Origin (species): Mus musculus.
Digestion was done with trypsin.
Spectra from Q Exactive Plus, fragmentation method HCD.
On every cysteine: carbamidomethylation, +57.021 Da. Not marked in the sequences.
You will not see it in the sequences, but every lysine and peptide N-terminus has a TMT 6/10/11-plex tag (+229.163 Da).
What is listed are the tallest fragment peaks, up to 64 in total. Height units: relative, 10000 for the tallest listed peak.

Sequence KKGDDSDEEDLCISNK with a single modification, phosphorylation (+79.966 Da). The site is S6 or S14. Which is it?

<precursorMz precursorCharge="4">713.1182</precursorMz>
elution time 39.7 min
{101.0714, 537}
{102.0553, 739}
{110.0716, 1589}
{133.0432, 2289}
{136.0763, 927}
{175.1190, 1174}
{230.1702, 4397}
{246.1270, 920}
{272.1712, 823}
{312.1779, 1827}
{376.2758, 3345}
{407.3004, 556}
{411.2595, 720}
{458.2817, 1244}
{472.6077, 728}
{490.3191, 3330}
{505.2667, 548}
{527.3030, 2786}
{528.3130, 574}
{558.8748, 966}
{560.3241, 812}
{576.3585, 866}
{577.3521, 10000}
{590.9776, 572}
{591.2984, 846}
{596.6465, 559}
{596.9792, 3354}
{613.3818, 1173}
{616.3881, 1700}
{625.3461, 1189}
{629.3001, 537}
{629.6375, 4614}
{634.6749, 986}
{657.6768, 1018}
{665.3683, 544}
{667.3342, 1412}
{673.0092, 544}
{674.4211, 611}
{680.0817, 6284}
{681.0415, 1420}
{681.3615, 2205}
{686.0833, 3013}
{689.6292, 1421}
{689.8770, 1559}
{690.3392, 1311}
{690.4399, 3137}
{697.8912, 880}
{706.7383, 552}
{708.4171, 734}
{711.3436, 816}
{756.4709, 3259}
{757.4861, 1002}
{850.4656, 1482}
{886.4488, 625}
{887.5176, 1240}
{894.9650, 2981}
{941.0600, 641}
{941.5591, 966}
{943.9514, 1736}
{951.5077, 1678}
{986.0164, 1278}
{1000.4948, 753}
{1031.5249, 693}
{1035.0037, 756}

S6 fits y3 at 577.3521, b10^3 at 629.6375 and y4 at 690.4399; the alternative, S14, fails to. KKGDDS[Phospho]DEEDLCISNK, with S6 as the site.

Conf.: very strong
Assignments:
y3	577.3521
b10^3	629.6375
cleaved tag	230.1702
y1	376.2758
y2	490.3191
y4	690.4399
b10-H3PO4^2	894.9650
imm(C(cam))	133.0432
b10^2	943.9514
b5^2	616.3881
b11-H3PO4^2	951.5077
y5	850.4656
b11^3	667.3342
b4^2	558.8748
b9^3	591.2984
y3-NH3	560.3241
b11^2	1000.4948
imm(E)	102.0553
b7-H3PO4^2	708.4171
b5^3	411.2595
b12-H3PO4^2	1031.5249
b9^2	886.4488
b7^3	505.2667